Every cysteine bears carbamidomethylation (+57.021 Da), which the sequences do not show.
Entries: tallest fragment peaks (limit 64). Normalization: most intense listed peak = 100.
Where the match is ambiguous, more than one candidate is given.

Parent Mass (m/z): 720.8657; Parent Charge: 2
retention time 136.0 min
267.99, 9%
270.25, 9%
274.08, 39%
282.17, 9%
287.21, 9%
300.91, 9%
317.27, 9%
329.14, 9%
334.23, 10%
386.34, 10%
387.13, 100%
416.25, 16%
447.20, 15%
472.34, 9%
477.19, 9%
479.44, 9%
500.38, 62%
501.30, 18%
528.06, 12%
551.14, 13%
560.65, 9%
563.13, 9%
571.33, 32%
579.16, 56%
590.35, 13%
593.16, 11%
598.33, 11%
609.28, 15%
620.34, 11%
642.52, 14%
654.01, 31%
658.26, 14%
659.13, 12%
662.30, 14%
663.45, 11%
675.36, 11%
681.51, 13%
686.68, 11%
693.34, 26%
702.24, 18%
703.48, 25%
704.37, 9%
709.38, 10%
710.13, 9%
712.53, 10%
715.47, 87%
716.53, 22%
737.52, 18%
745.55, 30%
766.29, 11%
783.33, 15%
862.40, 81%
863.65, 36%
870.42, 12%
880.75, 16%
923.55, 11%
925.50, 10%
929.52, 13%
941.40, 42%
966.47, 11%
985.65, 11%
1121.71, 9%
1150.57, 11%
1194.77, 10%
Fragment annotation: 274.08 [y2]; 300.91 [b3]; 387.13 [y3]; 416.25 [b4]; 500.38 [y4]; 501.30 [y4 M+1]; 551.14 [a5]; 571.33 [y5]; 579.16 [b5]; 658.26 [y6]; 715.47 [y7]; 716.53 [y7 M+1]; 766.29 [b7-NH3]; 783.33 [b7]; 862.40 [y8]; 870.42 [b8]; 941.40 [b9]
Top candidate: DANDYFGSALLRV
Posterior probability: 99%
Intensity explained: 50%; Source protein: Deferrochelatase (efeB, P31545); Protein positions: 411-423; Taxon: Escherichia coli; Order taken from the database: D1-N3, R12-V13

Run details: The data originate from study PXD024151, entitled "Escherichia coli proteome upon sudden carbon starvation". Material from Escherichia coli was analysed. The study compares the proteome of Escherichia coli in exponential growth in LB with cells that were suddenly shifted to carbon-free M9 salts for 4 hours. Each condition has two biological replicates, analysed label-free. Protease for the digest: trypsin. Fragmentation was carried out by CID, with LTQ Orbitrap Elite as the instrument. Fragments were measured at unit resolution, so match them within 0.5 m/z.